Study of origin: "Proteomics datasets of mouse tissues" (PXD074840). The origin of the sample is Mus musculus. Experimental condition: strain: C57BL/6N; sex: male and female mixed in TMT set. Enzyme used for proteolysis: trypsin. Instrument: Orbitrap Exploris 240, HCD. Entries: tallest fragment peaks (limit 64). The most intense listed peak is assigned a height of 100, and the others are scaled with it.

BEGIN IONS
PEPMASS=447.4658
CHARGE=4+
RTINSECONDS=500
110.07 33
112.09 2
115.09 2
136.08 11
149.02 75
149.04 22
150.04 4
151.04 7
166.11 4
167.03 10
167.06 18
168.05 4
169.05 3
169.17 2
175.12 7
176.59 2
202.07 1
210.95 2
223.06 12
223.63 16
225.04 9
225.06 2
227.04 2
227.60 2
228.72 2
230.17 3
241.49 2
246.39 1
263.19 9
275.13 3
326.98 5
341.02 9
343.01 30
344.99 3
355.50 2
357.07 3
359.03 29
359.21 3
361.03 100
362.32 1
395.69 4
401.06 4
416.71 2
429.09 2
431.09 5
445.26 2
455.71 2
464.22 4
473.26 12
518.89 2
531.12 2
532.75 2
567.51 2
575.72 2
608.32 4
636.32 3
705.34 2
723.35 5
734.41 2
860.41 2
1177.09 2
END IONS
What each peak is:
ion	m/z
y_1 +R	175.12
y_2^2+ +R	166.11
y_3^2+ +D	223.63
y_6^2+ +TQD	395.69
y_7^2+ +H	464.22
y_8^2+ +H	532.75
y_8^3+	355.50
b_1 +[TMT6plex]-E	359.21
b_2 +N	473.26
b_3 +Y	636.32
b_4 +S	723.35
b_5 +H	860.41
y_7-17^2+	455.71
b_4-18	705.34
a_2	445.26
a_3	608.32
immonium H	110.07
immonium R-17	112.09
immonium Y	136.08
tag ion	230.17
What it could be:
1. [TMT6plex]-ENYSHHTQDDRR - very high
Formula: C70[13C]4H112N25[15N]O26 | Monoisotopic mass: 1785.8346 Da | Precursor mass error: -0.3 ppm | Bonds covered: 9 of 11 | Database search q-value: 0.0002 | Protein match: TAF15 RNA polymerase II, TATA box binding protein (TBP)-associated factor (Taf15, Q8BQ46) | Residues: 152-163 | Protein's organism: Mus musculus | Residues whose order the peaks leave open: T7-D9